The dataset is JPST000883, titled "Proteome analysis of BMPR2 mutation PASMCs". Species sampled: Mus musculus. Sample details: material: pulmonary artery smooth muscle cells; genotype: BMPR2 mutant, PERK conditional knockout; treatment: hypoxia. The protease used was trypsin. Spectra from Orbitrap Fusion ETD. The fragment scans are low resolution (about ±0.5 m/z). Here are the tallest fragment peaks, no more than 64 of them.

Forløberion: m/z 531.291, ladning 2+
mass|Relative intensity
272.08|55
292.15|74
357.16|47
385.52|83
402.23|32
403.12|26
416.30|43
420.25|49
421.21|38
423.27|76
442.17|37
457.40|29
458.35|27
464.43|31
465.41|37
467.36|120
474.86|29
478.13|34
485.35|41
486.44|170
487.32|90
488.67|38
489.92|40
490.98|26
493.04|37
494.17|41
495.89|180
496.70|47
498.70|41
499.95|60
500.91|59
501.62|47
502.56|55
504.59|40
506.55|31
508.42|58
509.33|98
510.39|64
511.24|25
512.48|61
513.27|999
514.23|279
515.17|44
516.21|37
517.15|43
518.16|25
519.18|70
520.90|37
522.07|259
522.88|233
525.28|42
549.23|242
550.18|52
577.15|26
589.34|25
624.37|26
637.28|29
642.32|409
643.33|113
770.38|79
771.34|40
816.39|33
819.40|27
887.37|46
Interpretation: AGYKEPGIAR (99%)
PTMs: none
Molecular formula: C47H76N14O14
Monoisotopic mass: 1060.5665 Da
Bond coverage: 8 of 9
From protein: Slit homolog 3 protein (Slit3, Q9WVB4)
Residues: 874-883
Species: Mus musculus
What each peak is:
mz,ion
416.30,y4
513.27,y5
642.32,y6
770.38,y7
467.36,y8++
495.89,y9++
292.15,b3
420.25,b4
549.23,b5
816.39,b8
887.37,b9
624.37,y6-H2O
402.23,b4-H2O
522.07,p-H2O++
514.23,y5 isotope
550.18,b5 isotope
643.33,y6 isotope
771.34,y7 isotope